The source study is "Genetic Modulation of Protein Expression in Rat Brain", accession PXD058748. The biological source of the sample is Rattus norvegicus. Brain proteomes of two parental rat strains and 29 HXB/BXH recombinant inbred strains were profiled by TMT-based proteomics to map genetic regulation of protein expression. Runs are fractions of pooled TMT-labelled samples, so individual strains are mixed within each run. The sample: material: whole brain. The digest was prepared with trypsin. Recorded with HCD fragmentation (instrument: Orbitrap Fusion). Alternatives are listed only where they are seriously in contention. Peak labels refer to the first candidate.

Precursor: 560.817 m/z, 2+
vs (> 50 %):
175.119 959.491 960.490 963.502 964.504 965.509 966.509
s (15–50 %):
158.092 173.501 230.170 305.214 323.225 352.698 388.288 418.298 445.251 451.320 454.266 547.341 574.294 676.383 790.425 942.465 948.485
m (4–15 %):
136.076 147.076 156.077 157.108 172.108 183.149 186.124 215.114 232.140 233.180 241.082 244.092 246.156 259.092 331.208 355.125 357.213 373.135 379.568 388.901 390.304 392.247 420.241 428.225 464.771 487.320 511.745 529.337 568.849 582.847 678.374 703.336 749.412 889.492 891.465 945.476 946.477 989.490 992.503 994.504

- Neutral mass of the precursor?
  The neutral mass is 1119.619 Da, from (m/z − 1.00728) × 2.

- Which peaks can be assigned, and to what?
  y1-H2O: 157.108
y1-NH3: 158.092
y1: 175.119
y2-NH3: 215.114
y2: 232.140
cleaved tag: 305.214
y3: 331.208
internal EEN-H2O: 355.125
internal EEN: 373.135
a1: 390.304
b1: 418.298
y4-NH3: 428.225
y4: 445.251
b2: 547.341
y5: 574.294
b3: 676.383
y6: 703.336
b4: 790.425
b5: 889.492

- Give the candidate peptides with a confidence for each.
  * (tmtpro)-IEENVGR (99%)

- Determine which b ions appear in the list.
  b1, b2, b3, b4 and b5.

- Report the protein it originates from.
  Calcium-dependent secretion activator 1 (Cadps, Q62717), residues 857 to 863.

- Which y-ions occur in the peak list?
  y1, y2, y3, y4, y5 and y6.